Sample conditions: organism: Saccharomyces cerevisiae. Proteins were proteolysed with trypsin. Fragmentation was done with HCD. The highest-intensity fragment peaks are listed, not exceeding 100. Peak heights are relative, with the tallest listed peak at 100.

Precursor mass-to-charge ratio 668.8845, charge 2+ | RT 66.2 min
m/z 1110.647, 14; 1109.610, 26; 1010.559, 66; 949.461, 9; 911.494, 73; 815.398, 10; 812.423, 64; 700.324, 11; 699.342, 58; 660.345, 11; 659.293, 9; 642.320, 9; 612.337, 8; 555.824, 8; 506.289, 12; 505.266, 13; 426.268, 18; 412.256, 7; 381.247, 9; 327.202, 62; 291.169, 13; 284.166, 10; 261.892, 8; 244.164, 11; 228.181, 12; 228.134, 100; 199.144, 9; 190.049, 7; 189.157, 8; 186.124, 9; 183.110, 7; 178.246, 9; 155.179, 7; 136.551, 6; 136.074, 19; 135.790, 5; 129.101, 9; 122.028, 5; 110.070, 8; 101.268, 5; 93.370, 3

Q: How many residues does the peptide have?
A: Length: 13 residues.

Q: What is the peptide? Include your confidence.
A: INVVVIGHVDSGK
Certainty: 99%

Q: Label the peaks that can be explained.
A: 291.169 [y3+ +SGK] | 505.266 [y5+ +VD] | 642.320 [y6+ +H] | 699.342 [y7+ +G] | 812.423 [y8+ +I] | 911.494 [y9+ +V] | 1010.559 [y10+ +V] | 612.337 [y12++ +NV] | 228.134 [b2+ +IN] | 327.202 [b3+ +V] | 426.268 [b4+ +V] | 129.101 [y1-H2O+] | 186.124 [y2-H2O+] | 199.144 [int VV] | 412.256 [int NVVV] | 110.070 [immonium H]

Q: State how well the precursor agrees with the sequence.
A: Computed m/z 668.8828, giving +2.5 ppm error.

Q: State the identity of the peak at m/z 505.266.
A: For m/z 505.266, the assignment is y5+: the last 5 residues (VDSGK), charge 1+.